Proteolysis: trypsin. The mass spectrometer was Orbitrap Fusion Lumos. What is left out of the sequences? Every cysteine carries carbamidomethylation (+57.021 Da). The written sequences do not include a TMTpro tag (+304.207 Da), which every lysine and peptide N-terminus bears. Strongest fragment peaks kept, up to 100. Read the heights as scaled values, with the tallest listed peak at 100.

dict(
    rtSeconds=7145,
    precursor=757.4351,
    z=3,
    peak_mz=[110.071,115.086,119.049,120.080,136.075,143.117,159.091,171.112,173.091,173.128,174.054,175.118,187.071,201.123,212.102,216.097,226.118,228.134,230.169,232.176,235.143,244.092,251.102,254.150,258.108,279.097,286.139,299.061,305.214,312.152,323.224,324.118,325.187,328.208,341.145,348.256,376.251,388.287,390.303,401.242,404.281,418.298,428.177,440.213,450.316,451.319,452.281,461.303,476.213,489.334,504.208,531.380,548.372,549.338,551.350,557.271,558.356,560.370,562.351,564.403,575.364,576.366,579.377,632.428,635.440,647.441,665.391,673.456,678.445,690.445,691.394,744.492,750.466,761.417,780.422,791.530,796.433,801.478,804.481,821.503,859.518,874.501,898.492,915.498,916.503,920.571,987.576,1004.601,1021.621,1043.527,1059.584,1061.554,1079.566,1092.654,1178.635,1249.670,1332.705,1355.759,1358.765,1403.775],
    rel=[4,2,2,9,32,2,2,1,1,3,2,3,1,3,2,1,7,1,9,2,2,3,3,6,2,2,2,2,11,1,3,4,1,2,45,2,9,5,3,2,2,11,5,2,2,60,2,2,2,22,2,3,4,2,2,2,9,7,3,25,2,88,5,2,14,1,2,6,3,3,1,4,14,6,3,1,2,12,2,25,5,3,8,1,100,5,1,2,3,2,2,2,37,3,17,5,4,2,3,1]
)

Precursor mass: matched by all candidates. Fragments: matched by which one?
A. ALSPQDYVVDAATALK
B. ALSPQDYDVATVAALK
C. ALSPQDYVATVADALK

C, ALSPQDYVATVADALK. Totals of matched b and y ions: 11 for A, 9 for B and 16 for C.

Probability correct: 0.99
Peaks accounted for:
immonium Y	136.075
internal VA-CO	143.117
internal VA	171.112
internal AT	173.091
internal LS-CO	173.128
internal AD	187.071
internal LS	201.123
internal QD-CO	216.097
internal PQ	226.118
internal QD	244.092
internal DY-CO	251.102
internal ADA	258.108
internal DY	279.097
internal VAD	286.139
tag ion	305.214
internal PQD	341.145
a1	348.256
b1	376.251
internal SPQD	428.177
y1	451.319
y6-NH3^2	452.281
b2	489.334
internal PQDY	504.208
a3	548.372
b3-H2O	558.356
y2	564.403
b3	576.366
y3	635.440
y4	750.466
b5	801.478
y5-NH3	804.481
y5	821.503
b6-H2O	898.492
b6	916.503
y6	920.571
y7-NH3	1004.601
y7	1021.621
b7-H2O	1061.554
b7	1079.566
y8	1092.654
b8	1178.635
b9	1249.670
b10-H2O	1332.705